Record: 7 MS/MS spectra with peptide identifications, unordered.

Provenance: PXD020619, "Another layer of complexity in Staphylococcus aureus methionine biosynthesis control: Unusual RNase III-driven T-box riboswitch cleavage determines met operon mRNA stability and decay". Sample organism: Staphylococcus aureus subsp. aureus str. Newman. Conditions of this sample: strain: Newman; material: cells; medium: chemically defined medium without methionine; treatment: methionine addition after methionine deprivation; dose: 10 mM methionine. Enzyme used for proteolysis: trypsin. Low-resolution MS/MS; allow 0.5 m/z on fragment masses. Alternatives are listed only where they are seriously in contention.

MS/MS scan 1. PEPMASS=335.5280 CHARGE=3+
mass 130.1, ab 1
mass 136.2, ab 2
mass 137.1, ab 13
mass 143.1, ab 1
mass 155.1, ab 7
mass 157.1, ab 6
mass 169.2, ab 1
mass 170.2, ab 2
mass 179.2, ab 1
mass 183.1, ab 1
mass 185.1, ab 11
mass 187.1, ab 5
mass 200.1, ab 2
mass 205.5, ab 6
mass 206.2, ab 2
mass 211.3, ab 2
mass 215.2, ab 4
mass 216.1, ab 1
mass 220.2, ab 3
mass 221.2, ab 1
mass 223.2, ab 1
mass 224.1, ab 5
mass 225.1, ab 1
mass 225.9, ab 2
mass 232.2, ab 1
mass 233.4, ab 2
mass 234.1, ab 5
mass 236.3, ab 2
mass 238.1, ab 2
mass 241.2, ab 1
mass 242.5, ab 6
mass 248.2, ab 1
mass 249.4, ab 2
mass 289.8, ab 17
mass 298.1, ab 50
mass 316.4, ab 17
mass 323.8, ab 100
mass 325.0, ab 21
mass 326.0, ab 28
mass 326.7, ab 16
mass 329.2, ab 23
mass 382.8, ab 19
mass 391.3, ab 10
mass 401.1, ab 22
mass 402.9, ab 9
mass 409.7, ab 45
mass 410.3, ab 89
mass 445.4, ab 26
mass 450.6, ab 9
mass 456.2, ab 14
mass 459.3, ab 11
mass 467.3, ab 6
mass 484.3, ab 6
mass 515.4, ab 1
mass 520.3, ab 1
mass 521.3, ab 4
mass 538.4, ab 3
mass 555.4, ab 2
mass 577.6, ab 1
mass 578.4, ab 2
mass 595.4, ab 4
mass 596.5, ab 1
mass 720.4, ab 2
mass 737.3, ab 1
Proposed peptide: SK(+8)NEQAALK(+8)
Probability correct: 0.99
Could also be: none
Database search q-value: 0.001
Identified fragments: 137.1 is y1-18, 155.1 is y1, 205.5 is y4(2+), 224.1 is b2, 234.1 is b4(2+), 298.1 is b5(2+), 391.3 is y7(2+), 410.3 is y4, 459.3 is y8(2+), 467.3 is b4, 521.3 is y5-17, 538.4 is y5, 595.4 is b5, 596.5 is b5 iso1

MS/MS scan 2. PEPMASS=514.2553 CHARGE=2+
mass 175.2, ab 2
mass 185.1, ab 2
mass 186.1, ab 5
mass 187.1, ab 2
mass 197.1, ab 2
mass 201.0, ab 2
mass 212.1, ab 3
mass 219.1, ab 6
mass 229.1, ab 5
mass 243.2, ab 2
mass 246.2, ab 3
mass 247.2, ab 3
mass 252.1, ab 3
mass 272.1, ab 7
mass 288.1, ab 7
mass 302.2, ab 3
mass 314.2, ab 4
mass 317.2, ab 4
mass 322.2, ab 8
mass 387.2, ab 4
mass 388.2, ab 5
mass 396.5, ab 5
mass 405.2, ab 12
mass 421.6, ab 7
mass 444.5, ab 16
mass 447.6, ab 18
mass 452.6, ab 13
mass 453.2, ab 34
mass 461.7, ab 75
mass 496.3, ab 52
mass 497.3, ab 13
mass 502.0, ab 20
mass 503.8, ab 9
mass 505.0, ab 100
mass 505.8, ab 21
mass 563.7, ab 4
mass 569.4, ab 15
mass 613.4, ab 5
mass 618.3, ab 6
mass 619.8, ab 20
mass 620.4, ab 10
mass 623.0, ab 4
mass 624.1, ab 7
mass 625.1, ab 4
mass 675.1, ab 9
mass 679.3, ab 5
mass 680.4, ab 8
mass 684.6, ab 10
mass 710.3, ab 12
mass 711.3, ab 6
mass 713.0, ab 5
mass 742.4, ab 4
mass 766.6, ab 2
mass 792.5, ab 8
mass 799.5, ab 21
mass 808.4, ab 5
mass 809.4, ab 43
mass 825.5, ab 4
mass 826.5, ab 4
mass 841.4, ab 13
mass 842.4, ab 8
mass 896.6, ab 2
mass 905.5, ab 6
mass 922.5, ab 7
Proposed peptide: NNGER(+10)VEIS
Probability correct: 0.99
Could also be: none
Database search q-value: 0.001
Identified fragments: 212.1 is b2-17, 219.1 is y2, 229.1 is b2, 387.2 is a4, 405.2 is b7(2+), 461.7 is b8(2+), 505.0 is precursor-18(2+), 613.4 is y5, 680.4 is b6, 742.4 is y6, 792.5 is b7-17, 799.5 is y7, 809.4 is b7, 905.5 is b8-17, 922.5 is b8

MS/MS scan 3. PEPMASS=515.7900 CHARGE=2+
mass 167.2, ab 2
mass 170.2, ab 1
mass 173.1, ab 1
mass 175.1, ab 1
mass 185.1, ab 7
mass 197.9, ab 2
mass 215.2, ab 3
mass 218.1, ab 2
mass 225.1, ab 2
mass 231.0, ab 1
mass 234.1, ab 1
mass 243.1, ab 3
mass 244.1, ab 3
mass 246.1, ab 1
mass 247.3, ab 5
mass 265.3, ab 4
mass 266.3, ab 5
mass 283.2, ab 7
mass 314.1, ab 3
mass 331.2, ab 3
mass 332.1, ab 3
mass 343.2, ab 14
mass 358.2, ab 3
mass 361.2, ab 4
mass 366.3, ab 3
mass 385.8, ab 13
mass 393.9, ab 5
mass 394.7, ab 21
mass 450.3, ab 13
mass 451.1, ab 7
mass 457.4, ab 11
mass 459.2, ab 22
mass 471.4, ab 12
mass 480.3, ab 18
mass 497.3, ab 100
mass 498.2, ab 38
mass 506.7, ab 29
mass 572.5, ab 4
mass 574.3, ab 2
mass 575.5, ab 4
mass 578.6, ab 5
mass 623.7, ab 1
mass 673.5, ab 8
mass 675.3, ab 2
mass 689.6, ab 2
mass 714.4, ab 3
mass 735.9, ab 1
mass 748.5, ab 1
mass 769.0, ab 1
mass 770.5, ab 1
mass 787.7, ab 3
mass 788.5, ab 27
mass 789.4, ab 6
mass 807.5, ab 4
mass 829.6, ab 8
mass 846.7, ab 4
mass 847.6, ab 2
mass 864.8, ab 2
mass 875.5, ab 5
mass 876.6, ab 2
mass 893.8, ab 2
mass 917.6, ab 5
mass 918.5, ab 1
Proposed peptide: IEDTDK(+8)K(+8)R(+10)
Probability correct: 0.99
Could also be: none
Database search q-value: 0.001
Identified fragments: 185.1 is y1, 215.2 is a2, 225.1 is b2-18, 243.1 is b2, 358.2 is b3, 385.8 is y6-18(2+), 394.7 is y6(2+), 450.3 is y7-18(2+), 457.4 is y3, 459.2 is b4, 506.7 is precursor-18(2+), 572.5 is y4, 574.3 is b5, 673.5 is y5, 788.5 is y6, 789.4 is y6 iso1, 829.6 is b7-17, 917.6 is y7, 918.5 is y7 iso1

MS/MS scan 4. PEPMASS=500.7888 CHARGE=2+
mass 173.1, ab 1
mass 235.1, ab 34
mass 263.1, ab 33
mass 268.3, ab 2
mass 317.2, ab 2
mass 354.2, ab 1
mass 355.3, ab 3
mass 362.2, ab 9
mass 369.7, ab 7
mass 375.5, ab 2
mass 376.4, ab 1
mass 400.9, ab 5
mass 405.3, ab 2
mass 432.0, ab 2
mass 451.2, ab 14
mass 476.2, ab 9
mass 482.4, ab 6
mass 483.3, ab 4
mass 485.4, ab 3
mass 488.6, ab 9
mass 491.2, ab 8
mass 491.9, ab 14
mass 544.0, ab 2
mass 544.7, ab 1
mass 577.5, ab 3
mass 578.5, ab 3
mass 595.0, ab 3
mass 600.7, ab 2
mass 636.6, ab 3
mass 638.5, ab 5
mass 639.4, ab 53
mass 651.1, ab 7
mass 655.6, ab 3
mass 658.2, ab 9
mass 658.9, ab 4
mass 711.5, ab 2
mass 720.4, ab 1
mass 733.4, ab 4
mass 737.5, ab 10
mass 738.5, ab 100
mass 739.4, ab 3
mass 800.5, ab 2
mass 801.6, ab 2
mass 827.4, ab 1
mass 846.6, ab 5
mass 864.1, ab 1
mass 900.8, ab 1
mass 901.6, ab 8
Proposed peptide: VYVYAHLK(+8)
Probability correct: 0.99
Could also be: none
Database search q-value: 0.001
Identified fragments: 235.1 is a2, 263.1 is b2, 268.3 is y2, 362.2 is b3, 369.7 is y6(2+), 405.3 is y3, 451.2 is y7(2+), 476.2 is y4, 491.9 is precursor-18(2+), 639.4 is y5, 733.4 is b6, 738.5 is y6, 739.4 is y6 iso1, 846.6 is b7, 901.6 is y7

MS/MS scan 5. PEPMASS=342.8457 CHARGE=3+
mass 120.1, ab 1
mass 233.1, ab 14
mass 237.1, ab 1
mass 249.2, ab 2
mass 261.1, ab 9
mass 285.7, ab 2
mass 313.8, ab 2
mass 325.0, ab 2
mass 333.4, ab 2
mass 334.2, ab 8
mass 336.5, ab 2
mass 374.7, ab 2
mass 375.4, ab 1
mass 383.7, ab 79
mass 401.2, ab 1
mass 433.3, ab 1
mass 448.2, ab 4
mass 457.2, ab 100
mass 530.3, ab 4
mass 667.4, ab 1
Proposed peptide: IFVHESER(+10)
Probability correct: 0.99
Could also be: none
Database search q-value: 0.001
Identified fragments: 233.1 is a2, 261.1 is b2, 334.2 is y5(2+), 374.7 is y6-18(2+), 383.7 is y6(2+), 448.2 is y7-18(2+), 457.2 is y7(2+), 530.3 is y4, 667.4 is y5

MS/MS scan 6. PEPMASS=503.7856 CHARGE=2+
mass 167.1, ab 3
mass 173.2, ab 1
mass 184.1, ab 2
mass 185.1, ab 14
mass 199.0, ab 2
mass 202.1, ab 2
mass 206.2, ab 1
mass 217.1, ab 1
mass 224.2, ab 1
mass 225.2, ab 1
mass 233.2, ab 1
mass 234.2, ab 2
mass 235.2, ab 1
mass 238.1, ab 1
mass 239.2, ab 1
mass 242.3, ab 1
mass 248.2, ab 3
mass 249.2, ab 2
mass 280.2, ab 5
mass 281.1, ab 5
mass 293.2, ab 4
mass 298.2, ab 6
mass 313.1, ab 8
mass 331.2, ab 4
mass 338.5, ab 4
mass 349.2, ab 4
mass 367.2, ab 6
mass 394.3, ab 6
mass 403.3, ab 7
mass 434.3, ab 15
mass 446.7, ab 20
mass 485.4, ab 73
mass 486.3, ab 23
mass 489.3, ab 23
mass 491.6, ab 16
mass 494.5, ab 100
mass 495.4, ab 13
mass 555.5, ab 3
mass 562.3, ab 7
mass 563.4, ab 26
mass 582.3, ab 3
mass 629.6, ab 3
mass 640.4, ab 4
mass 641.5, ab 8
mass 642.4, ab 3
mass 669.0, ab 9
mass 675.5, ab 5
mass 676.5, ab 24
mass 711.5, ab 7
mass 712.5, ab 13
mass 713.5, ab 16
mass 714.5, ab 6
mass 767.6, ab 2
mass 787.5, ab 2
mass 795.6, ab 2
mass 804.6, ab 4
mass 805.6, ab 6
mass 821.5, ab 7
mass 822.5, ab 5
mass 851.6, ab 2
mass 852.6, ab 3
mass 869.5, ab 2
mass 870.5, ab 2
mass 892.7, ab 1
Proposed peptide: GGSEIEK(+8)LR(+10)
Probability correct: 0.99
Could also be: none
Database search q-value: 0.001
Identified fragments: 167.1 is y1-18, 184.1 is b3-18, 185.1 is y1, 280.2 is y2-18, 298.2 is y2, 313.1 is b4-18, 331.2 is b4, 434.3 is y3, 446.7 is y7(2+), 494.5 is precursor-18(2+), 563.4 is y4, 676.5 is y5, 804.6 is b8-18, 805.6 is y6, 822.5 is b8

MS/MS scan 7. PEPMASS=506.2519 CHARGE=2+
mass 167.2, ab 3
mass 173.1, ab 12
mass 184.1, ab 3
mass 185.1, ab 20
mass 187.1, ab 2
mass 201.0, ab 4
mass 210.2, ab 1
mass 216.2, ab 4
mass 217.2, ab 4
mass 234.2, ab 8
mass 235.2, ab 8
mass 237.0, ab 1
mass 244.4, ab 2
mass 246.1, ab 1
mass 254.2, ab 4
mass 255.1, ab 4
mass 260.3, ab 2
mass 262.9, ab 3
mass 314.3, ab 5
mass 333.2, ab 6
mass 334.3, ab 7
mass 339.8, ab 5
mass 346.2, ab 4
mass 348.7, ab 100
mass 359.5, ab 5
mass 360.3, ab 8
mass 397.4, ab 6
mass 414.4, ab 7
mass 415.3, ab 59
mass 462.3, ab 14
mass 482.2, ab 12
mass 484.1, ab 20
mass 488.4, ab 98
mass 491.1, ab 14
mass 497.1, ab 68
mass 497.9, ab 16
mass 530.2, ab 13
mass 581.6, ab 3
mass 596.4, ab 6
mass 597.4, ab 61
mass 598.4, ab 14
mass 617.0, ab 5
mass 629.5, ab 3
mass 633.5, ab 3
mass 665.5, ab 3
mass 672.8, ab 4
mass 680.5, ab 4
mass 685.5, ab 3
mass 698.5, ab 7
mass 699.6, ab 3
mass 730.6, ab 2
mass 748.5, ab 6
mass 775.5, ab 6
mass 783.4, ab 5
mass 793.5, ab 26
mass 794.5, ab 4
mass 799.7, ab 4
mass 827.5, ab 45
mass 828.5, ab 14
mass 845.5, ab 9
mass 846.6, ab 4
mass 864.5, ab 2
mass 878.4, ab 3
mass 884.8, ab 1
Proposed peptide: SIDR(+10)DTER(+10)
Probability correct: 0.99
Could also be: none
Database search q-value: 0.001
Identified fragments: 167.2 is y1-18, 173.1 is a2, 185.1 is y1, 314.3 is y2, 348.7 is y5(2+), 415.3 is y3, 482.2 is b4, 497.1 is precursor-18(2+), 530.2 is y4, 597.4 is b5, 598.4 is b5 iso1, 680.5 is b6-18, 698.5 is b6, 699.6 is b6 iso1, 793.5 is y6-18, 827.5 is b7, 828.5 is b7 iso1